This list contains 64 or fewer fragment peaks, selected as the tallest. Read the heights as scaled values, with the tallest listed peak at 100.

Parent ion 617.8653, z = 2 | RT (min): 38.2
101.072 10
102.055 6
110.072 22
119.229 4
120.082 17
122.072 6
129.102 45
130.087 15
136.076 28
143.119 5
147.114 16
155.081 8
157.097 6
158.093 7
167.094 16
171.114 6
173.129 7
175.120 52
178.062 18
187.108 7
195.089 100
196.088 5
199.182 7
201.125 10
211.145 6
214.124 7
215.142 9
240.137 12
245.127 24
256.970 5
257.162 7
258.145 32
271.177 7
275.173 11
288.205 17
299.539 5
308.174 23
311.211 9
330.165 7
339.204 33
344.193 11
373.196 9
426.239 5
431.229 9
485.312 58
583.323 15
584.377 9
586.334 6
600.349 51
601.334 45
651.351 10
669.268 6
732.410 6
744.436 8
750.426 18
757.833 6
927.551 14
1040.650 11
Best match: GHLTLEVPLQK (prob. 0.99)
Mods: none | Elemental formula: C56H95N15O16 | Monoisotopic mass: 1233.7081 Da | Precursor error: +6.4 ppm | Matched intensity: 49% | Cleavages seen: 6 of 10 | Taxon: Saccharomyces cerevisiae | Stretches of unproven order: G1-H2, T4-E6, P8-L9
Ion assignments: 147.114 is y1, 275.173 is y2, 485.312 is y4, 584.377 is y5, 927.551 is y8, 1040.650 is y9, 195.089 is b2, 308.174 is b3, 651.351 is b6, 750.426 is b7, 129.102 is y1-H2O, 130.087 is y1-NH3, 257.162 is y2-H2O, 258.145 is y2-NH3, 732.410 is b7-H2O, 167.094 is a2, 339.204 is internal PLQ, 101.072 is imm(Q), 102.055 is imm(E), 110.072 is imm(H)

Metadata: The sample was sourced from Saccharomyces cerevisiae. The study screens AMPylated (and phosphorylated) proteins in yeast mitochondria from wild-type cells and cells lacking the SelO-family AMPylase Fmp40. Percoll-purified mitochondria from both strains were analysed label-free, alongside Trx3-myc pull-downs from both backgrounds. A role for Atp16 serine 29 modification in ATP synthase coupling was then tested with point mutants. Sample conditions: material: mitochondria; genotype: fmp40 deletion; method: Orbitrap Exploris 480, DDA positive mode. The proteins had been digested by trypsin. Fragmentation used: HCD.